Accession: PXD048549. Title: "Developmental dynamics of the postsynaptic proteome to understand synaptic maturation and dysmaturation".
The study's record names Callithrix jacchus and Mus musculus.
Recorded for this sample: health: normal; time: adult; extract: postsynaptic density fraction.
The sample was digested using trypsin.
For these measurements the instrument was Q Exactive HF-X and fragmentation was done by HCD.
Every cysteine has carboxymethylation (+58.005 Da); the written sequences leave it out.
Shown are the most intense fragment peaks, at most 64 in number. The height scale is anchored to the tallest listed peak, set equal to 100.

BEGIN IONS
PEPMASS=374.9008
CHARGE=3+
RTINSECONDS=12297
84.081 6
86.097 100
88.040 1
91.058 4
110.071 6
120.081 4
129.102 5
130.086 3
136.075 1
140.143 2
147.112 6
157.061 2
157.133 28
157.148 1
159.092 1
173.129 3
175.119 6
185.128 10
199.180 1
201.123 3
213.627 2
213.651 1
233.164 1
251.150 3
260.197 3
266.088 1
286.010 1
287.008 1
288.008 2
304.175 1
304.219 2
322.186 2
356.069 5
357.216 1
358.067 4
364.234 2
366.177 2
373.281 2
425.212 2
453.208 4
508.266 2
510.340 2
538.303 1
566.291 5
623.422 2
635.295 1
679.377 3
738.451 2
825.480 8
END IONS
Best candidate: LALSDLHLLK (99%)
Modifications: none; Error: -0.2 ppm; Backbone bonds with an ion: 8 of 9; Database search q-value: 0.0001; Source protein: Neural cell adhesion molecule L1 (L1CAM, A0A8I3WI70); Location: 885-894; Organism: Callithrix jacchus; Neutral mass: 1121.681 Da
What each peak is: L/I immonium at 86.10 | a2 at 157.13 | b2 at 185.13 | y7 at 825.48 | K-NH3 immonium at 84.08 | y1 at 147.11 | H immonium at 110.07 | y1-H2O at 129.10 | internal SDLH at 453.21 | y1-NH3 at 130.09 | internal LS-CO at 173.13 | internal LH at 251.15 | internal LS at 201.12 | y2 at 260.20 | y5 at 623.42 | y6 at 738.45 | y3 at 373.28 | y4 at 510.34 | internal DLH at 366.18 | internal LHL at 364.23 | D immonium at 88.04